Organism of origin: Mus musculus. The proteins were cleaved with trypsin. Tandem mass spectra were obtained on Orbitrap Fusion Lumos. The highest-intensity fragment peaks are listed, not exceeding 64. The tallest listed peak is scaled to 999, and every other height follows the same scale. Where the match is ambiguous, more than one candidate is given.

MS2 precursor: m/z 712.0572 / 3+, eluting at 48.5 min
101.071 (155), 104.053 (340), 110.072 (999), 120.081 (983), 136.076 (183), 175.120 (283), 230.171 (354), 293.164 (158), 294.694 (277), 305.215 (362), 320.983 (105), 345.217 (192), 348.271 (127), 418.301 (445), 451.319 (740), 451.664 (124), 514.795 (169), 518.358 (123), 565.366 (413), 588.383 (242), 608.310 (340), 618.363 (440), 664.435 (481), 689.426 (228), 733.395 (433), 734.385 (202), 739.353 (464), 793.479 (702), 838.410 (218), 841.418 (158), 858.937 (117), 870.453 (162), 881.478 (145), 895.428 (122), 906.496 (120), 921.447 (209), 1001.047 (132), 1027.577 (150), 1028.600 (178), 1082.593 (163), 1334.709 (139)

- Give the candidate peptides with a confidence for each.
    (+304.21)-IFVEFSMASETHK(+304.21): very high

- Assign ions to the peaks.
  immonium M	104.053
immonium H	110.072
immonium F	120.081
y2 2+	294.694
tag ion	305.215
y3 2+	345.217
b1	418.301
y1	451.319
b2	565.366
y2	588.383
b3	664.435
y3	689.426
b4	793.479
y12 2+	858.937
b6	1027.577

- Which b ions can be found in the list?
  b1, b2, b3, b4 and b6.

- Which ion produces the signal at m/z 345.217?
  The ion y3 2+ gives the peak at m/z 345.217; it corresponds to the last 3 residues (THK), charge 2+.